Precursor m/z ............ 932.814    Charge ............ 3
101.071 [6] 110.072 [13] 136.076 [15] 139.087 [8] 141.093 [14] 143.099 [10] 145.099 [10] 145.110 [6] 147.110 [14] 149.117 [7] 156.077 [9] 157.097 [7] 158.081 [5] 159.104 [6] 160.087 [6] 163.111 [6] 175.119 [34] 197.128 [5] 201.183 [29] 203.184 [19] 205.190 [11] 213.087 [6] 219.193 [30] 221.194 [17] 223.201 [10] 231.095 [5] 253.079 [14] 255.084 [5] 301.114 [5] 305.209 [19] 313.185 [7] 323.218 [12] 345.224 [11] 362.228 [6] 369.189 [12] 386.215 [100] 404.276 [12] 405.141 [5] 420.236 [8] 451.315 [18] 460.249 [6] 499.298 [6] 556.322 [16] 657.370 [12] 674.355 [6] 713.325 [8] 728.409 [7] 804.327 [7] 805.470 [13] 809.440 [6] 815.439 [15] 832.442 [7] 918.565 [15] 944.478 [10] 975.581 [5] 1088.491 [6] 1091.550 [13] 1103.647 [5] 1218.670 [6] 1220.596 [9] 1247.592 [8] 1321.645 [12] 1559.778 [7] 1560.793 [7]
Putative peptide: K(itraq8)TEAALGGADSGLTEFESATGIPNR (confidence 95%)
Modified residues: an iTRAQ 8-plex tag on K1 | Monoisotopic mass: 2795.4244 Da | Bonds covered: 16 of 24 | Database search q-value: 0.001 | Precursor neutral mass: 2795.420 Da | Residues the ladder does not order: K1-A5, G8-A9, S11-L13, P23-N24
Fragment ions:
101.071 [6] [?] 110.072 [13] [?] 136.076 [15] [?] 139.087 [8] [?] 141.093 [14] [?] 143.099 [10] [?] 145.099 [10] [?] 145.110 [6] [?] 147.110 [14] [?] 149.117 [7] [?] 156.077 [9] [?] 157.097 [7] [?] 158.081 [5] [?] 159.104 [6] [?] 160.087 [6] [?] 163.111 [6] [?] 175.119 [34] [y1+] 197.128 [5] [?] 201.183 [29] [?] 203.184 [19] [?] 205.190 [11] [?] 213.087 [6] [?] 219.193 [30] [?] 221.194 [17] [?] 223.201 [10] [?] 231.095 [5] [?] 253.079 [14] [?] 255.084 [5] [?] 301.114 [5] [int GGAD] 305.209 [19] [?] 313.185 [7] [?] 323.218 [12] [?] 345.224 [11] [?] 362.228 [6] [?] 369.189 [12] [y3-NH3+] 386.215 [100] [y3+] 404.276 [12] [?] 405.141 [5] [?] 420.236 [8] [?] 451.315 [18] [?] 460.249 [6] [?] 499.298 [6] [y4+] 556.322 [16] [y5+] 657.370 [12] [y6+] 674.355 [6] [?] 713.325 [8] [?] 728.409 [7] [y7+] 804.327 [7] [?] 805.470 [13] [b5+] 809.440 [6] [?] 815.439 [15] [y8+] 832.442 [7] [?] 918.565 [15] [b6+] 944.478 [10] [y9+] 975.581 [5] [b7+] 1088.491 [6] [?] 1091.550 [13] [y10+] 1103.647 [5] [b9+] 1218.670 [6] [b10+] 1220.596 [9] [y11+] 1247.592 [8] [?] 1321.645 [12] [y12+] 1559.778 [7] [?] 1560.793 [7] [?]

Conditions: Species sampled: Penaeus vannamei. The sample: material: hepatopancreas; treatment: white spot syndrome virus infection; time: 12 h post infection. Enzyme: trypsin. The data come from Q Exactive HF.